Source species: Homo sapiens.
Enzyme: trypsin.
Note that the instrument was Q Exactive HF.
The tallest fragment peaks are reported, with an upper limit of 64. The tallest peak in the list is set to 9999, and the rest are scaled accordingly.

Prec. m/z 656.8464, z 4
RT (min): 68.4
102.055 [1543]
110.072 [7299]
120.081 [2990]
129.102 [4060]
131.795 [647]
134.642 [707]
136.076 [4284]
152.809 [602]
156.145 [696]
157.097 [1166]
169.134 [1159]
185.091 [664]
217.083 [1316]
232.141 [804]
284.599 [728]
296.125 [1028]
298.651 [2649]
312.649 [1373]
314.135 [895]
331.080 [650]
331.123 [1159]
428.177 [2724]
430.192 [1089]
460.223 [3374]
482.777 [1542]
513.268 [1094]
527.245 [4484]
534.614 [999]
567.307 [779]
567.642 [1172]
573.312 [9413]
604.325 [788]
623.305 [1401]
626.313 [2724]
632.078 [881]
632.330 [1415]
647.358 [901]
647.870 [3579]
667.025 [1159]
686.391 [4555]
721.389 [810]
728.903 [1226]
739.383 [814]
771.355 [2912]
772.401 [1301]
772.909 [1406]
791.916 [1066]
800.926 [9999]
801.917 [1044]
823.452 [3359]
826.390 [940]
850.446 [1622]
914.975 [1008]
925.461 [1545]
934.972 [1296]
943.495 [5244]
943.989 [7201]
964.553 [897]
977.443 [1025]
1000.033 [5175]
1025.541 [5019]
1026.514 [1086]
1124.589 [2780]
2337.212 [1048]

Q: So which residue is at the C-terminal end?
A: Arginine, i.e. R.

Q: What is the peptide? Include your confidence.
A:
1) VPSENVLGEVGSGFKVAMHILNNGR (confidence 99%)

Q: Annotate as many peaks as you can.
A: E immonium 102.055, H immonium 110.072, F immonium 120.081, internal VG-CO 129.102, internal VG 157.097, a2 169.134, internal PS 185.091, internal SE 217.083, y2 232.141, internal PSE-H2O 296.125, internal PSE 314.135, internal SEN 331.123, internal PSEN 428.177, internal SENV 430.192, y4 460.223, y9²⁺ 513.268, b5 527.245, y16³⁺ 567.307, y16³⁺ M+1 567.642, y5 573.312, b6 626.313, y24⁴⁺ 632.078, y24⁴⁺ M+1 632.330, y19³⁺ 667.025, y6 686.391, b7-H2O 721.389, y13²⁺ 728.903, y14²⁺ 772.401, y14²⁺ M+1 772.909, b16-NH3²⁺ 791.916, y15²⁺ 800.926, y7 823.452, y16²⁺ 850.446, y17²⁺ 914.975, b9 925.461, y18-NH3²⁺ 934.972, y18²⁺ 943.495, y18²⁺ M+1 943.989, y19²⁺ 1000.033, y9 1025.541, b20²⁺ 1026.514, y10 1124.589